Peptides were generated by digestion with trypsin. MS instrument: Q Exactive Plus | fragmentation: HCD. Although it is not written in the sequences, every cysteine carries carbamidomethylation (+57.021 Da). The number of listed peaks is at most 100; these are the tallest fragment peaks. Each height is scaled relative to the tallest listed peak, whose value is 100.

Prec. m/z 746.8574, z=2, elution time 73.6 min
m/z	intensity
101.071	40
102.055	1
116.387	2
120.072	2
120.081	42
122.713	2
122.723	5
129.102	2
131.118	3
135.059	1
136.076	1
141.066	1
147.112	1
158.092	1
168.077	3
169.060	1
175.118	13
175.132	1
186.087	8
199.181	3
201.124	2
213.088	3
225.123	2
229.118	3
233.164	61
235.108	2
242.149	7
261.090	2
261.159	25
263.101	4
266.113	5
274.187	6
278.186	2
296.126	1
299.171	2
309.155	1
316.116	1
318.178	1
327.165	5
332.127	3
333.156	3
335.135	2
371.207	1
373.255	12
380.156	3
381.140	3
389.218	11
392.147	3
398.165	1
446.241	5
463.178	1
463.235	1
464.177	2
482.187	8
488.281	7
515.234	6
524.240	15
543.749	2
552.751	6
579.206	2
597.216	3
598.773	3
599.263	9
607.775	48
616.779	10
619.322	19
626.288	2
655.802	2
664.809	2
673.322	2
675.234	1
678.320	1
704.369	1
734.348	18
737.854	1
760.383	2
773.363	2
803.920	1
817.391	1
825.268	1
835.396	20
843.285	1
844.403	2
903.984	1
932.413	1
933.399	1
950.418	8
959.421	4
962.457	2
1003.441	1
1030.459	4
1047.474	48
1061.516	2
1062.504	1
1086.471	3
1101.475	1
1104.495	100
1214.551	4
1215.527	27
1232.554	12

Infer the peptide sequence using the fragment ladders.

Precursor record: m/z 746.8574 | charge 2+ | neutral mass 1491.700 Da.

Stepping through the y ions from the C-terminus, beginning from water plus a proton (19.018):
y1 175.118: +156.100 = R
y2 274.187: +99.069 = V
y3 373.255: +99.068 = V
y4 488.281: +115.026 = D
y5 619.322: +131.041 = M
y6 734.348: +115.026 = D
y7 835.396: +101.048 = T
y8 950.418: +115.022 = D
y9 1047.474: +97.056 = P
y10 1104.495: +57.021 = G
y11 1232.554: +128.059 = Q
Between the last y ion and the whole peptide (MH+): 260.15 = a gap that fits F + L/I (order open)

For the b series, read from the N-terminus and start from a proton (1.007):
b2 261.159: +260.152 = a gap that fits F + L/I (order open)
b3 389.218: +128.059 = Q
b4 446.241: +57.023 = G

Together the steps give <gap 260.152>QGPDTDMDVVR, with each open stretch written as its mass.

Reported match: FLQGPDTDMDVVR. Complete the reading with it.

The gap of 260.152 is FL, calculated 260.152.
Calculated mass 1491.703 Da; observed 1491.700 Da.

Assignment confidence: near certain
Assigned peaks: y10+ (1104.495), a2+ (233.164), y11-H2O++ (607.775), y9+ (1047.474), F immonium (120.081), Q immonium (101.071), y11-NH3+ (1215.527), b2+ (261.159), y7+ (835.396), y5+ (619.322), y6+ (734.348), y9++ (524.240), y1+ (175.118), y3+ (373.255), y11+ (1232.554), b3+ (389.218), y11++ (616.779), internal-QG (186.087), y8+ (950.418), y4+ (488.281), internal-LQ (242.149), y2+ (274.187), y9-H2O++ (515.234), y10++ (552.751), b4+ (446.241), y11-H2O+ (1214.551), internal-PD (213.088), y12++ (673.322), y12-NH3++ (664.809), internal-LQG (299.171), y10-H2O++ (543.749), b3-H2O+ (371.207), internal-QGPD (398.165), y8-NH3+ (933.399), y1-NH3+ (158.092), y7-H2O+ (817.391), parent-H2O++ (737.854), y8-H2O+ (932.413)